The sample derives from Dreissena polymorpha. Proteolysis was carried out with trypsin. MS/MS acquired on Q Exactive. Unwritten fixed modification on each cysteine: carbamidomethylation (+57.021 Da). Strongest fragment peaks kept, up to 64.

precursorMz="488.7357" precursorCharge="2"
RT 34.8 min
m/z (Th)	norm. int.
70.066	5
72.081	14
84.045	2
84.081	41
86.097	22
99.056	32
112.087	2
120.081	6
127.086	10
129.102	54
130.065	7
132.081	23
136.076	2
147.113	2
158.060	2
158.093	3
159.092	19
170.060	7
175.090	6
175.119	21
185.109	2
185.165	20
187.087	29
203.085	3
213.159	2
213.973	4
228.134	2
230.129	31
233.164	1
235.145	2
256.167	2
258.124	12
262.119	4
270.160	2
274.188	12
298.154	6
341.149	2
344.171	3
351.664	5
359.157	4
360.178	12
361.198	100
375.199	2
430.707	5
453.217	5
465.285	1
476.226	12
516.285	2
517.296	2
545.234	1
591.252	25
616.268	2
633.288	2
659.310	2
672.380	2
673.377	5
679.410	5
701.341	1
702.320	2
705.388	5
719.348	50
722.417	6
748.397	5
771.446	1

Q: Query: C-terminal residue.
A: Arginine [R].

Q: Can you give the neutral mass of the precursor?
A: 975.457 Da = 2 × (m/z − 1.00728).

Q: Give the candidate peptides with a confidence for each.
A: AWKDDWR
Confidence: 0.99
Other possibilities: none

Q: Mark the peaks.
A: {"175.119": "y(1) +R", "361.198": "y(2) +W", "476.226": "y(3) +D", "591.252": "y(4) +D", "719.348": "y(5) +K", "360.178": "y(5)++", "453.217": "y(6)++ +W", "258.124": "b(2) +AW", "616.268": "b(5) +KDD", "158.093": "y(1)-NH3", "344.171": "y(2)-NH3", "701.341": "y(5)-H2O", "702.320": "y(5)-NH3", "351.664": "y(5)-NH3++", "230.129": "a(2)", "359.157": "internal-KDD", "545.234": "internal-WKDD", "84.081": "immonium K-NH3", "112.087": "immonium R-NH3", "159.092": "immonium W"}

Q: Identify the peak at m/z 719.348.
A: m/z 719.348 is assigned as y(5), that is, the last 5 residues (KDDWR), charge 1+.